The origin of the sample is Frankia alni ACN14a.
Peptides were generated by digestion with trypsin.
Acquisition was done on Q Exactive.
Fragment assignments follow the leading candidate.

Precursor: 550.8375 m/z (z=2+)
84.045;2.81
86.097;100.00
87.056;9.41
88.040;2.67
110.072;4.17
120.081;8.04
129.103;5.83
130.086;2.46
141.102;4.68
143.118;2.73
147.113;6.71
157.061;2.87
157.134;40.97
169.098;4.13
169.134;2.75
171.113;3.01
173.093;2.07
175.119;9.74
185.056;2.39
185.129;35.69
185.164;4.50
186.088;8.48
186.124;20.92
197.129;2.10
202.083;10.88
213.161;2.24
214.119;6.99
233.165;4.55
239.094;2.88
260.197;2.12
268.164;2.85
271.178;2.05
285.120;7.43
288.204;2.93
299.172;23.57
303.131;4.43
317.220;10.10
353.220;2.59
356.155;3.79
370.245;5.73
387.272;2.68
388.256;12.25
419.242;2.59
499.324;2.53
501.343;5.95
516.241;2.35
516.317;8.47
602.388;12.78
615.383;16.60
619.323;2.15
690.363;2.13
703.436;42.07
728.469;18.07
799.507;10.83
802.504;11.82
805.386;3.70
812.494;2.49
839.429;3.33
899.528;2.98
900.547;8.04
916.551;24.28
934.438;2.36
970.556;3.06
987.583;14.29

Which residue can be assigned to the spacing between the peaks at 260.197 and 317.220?
The spacing of 57.023 matches glycine (G), whose residue mass is 57.021.

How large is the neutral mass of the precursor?
1099.660 Da. Working: subtract the proton mass 1.00728 from the m/z, then multiply by 2.

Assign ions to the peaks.
86.10 -> Imm-L/I, 703.44 -> y7+, 157.13 -> a2+, 185.13 -> b2+, 916.55 -> y9+, 299.17 -> b3+, 186.12 -> internal NV-CO, 987.58 -> y10+, 602.39 -> y6+, 388.26 -> y4+, 802.50 -> y8+, 317.22 -> y3+, 87.06 -> Imm-N, 186.09 -> internal AN, 214.12 -> internal NV, 147.11 -> y1+, 501.34 -> y5+, 129.10 -> y1-H2O+, 370.25 -> y4-H2O+, 970.56 -> y10-NH3+, 171.11 -> internal GL, 899.53 -> y9-NH3+, 143.12 -> internal GL-CO, 130.09 -> y1-NH3+, 260.20 -> y2+, 271.18 -> a3+

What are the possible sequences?
IANVTTLAGLK (prob. 99%)
Likely interfering peptide: SNTALVEVLR/2 at m/z 551.32, with 175.12 -> y1+, 202.08 -> b2+, 288.20 -> y2+, 303.13 -> b3+, 387.27 -> y3+, 516.32 -> y4+, 615.38 -> y5+, 728.47 -> y6+, 799.51 -> y7+, 900.55 -> y8+